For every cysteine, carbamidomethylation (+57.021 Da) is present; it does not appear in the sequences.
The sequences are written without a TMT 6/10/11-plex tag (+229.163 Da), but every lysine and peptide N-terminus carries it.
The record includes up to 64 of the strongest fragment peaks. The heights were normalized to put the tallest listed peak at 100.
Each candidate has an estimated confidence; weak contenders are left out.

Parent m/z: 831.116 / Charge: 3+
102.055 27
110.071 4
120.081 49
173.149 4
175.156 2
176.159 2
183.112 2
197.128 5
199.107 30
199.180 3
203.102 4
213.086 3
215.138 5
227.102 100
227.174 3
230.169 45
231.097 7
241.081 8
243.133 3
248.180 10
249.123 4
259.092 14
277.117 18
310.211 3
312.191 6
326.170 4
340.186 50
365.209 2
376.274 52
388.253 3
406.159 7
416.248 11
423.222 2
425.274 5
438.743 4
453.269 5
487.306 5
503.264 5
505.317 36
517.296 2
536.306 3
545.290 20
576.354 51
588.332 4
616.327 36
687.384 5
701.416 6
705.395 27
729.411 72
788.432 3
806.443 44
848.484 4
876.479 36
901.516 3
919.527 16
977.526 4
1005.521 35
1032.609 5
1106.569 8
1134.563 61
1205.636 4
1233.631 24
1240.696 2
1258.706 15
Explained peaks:
102.06 imm. E
120.08 imm. F
197.13 int VP
199.11 int PE-CO
199.18 int LL-CO
203.10 int TE-CO
213.09 int TE-H2O
215.14 int LT
227.10 int PE
227.17 int LL
230.17 cleaved tag
231.10 int TE
241.08 int EE-H2O
243.13 int EL
249.12 int FE-CO
259.09 int EE
277.12 int FE
326.17 int EVP
340.19 int PEL
376.27 y1
388.25 a1
406.16 int FEE
416.25 b1
453.27 int PELL
487.31 y2-H2O
505.32 y2
517.30 a2
545.29 b2
576.35 y3
588.33 a3
616.33 b3
687.38 y4-H2O
701.42 a4
705.40 y4
729.41 b4
788.43 y5-H2O
806.44 y5
848.48 a5
876.48 b5
901.52 y6-H2O
919.53 y6
977.53 a6
1005.52 b6
1032.61 y7
1106.57 a7
1134.56 b7
1205.64 a8
1233.63 b8
1240.70 y9-H2O
1258.71 y9
Matches:
#1 WEALFEEVPELLTEAEK, almost certain, 99%
Mods: only the fixed ones
Molecular formula: C110[13C]8H181N21[15N]2O35
Cleavages seen: 15 of 16
Residues whose order the peaks leave open: P9-E10

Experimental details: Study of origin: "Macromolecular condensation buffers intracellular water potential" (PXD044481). Organism(s): Mus musculus. Sample conditions: material: primary lung fibroblasts; tmt channels: control, hypoosmotic, hyperosmotic, low temperature, high temperature (duplicates) mixed in one run. Digested with trypsin. How were the spectra acquired? On Q Exactive, using HCD.